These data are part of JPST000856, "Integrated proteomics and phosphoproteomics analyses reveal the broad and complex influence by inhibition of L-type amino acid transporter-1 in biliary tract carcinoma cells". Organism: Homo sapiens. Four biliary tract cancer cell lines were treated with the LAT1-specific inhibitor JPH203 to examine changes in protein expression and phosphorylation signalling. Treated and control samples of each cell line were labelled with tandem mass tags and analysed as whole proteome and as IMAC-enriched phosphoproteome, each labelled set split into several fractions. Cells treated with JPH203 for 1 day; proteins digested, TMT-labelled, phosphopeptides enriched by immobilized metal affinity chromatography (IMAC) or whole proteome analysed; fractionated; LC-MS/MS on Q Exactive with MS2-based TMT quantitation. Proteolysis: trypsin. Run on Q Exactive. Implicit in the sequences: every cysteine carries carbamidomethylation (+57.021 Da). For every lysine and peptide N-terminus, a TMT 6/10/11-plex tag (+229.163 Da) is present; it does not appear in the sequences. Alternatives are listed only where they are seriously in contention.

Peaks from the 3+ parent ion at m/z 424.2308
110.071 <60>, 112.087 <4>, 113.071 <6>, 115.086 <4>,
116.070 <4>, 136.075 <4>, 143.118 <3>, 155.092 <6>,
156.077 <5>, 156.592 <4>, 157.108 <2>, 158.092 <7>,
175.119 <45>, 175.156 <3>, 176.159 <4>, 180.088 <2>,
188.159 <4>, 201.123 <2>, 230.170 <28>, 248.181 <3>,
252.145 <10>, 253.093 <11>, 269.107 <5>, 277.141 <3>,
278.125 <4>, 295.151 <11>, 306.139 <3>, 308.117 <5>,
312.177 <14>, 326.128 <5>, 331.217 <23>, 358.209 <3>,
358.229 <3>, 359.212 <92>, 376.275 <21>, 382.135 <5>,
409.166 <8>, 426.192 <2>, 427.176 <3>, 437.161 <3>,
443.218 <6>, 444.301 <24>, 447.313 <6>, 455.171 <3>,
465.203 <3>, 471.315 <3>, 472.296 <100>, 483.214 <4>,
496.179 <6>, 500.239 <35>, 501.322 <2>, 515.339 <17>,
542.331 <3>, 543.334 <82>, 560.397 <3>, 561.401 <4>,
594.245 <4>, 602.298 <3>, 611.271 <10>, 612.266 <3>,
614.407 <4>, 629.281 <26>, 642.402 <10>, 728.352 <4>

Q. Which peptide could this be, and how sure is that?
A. ELAVEGMHR (confidence 99%)

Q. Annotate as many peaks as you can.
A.
* 110.071 = imm H
* 112.087 = imm R-NH3
* 156.592 = y(2)²⁺
* 157.108 = y(1)-H2O
* 158.092 = y(1)-NH3
* 175.119 = y(1)
* 230.170 = intact tag
* 269.107 = internal MH
* 295.151 = y(2)-NH3
* 306.139 = y(5)-H2O²⁺
* 312.177 = y(2)
* 326.128 = internal GMH
* 331.217 = a(1)
* 359.212 = b(1)
* 426.192 = y(3)-NH3
* 443.218 = y(3)
* 444.301 = a(2)
* 455.171 = internal EGMH
* 472.296 = b(2)
* 483.214 = y(4)-NH3
* 500.239 = y(4)
* 515.339 = a(3)
* 543.334 = b(3)
* 611.271 = y(5)-H2O
* 614.407 = a(4)
* 629.281 = y(5)
* 642.402 = b(4)
* 728.352 = y(6)

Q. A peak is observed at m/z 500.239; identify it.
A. The peak at m/z 500.239 is assigned to y(4), which represents the last 4 residues (GMHR), charge 1+.

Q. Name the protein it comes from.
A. Leucine--tRNA ligase, cytoplasmic (LARS1, Q9P2J5), residues 837 to 845.